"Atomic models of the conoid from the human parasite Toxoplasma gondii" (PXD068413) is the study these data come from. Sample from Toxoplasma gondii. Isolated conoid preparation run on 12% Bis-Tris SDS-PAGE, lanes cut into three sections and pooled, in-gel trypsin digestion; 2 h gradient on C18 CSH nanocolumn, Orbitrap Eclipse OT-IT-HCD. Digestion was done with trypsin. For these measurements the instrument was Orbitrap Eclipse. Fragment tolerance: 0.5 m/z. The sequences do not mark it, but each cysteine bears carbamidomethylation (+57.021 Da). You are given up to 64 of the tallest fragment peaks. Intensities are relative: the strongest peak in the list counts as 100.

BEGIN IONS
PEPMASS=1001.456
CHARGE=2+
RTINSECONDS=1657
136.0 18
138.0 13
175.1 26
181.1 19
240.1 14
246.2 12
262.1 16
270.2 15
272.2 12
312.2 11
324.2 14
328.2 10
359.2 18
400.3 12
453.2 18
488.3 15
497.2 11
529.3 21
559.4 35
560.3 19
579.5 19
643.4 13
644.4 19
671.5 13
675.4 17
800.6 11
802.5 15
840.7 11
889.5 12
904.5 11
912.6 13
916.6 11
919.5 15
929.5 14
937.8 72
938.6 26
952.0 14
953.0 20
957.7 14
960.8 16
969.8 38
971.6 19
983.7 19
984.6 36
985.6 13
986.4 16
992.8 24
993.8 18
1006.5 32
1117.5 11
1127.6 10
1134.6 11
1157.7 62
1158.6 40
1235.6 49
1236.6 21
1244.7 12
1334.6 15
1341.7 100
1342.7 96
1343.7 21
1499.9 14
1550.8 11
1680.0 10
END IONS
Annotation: y14+ at 1341.7, y14+ iso1 at 1342.7, y12+ at 1157.7, y12+ iso1 at 1158.6, y5+ at 559.4, y1+ at 175.1, parent-H2O++ at 992.8, b7-NH3+ at 644.4, y12++ at 579.5, b6+ at 560.3, y3+ at 359.2, y4+ at 488.3, b3-H2O+ at 270.2, y8+ at 802.5, y16+ at 1499.9, y14++ at 671.5, b7-H2O+ at 643.4, y9+ at 889.5, y13+ at 1244.7, y2+ at 246.2
Candidate peptides:
- GTEQSGTPSPGNSGADAEIAR, 0.99
Mods: none | Chemical formula: C79H128N26O35 | Calculated mass: 2000.9035 Da | Bond coverage: 12 of 20 | Measured neutral mass: 2000.897 Da | Residues the ladder does not order: G1-S5, P10-N12, G14-D16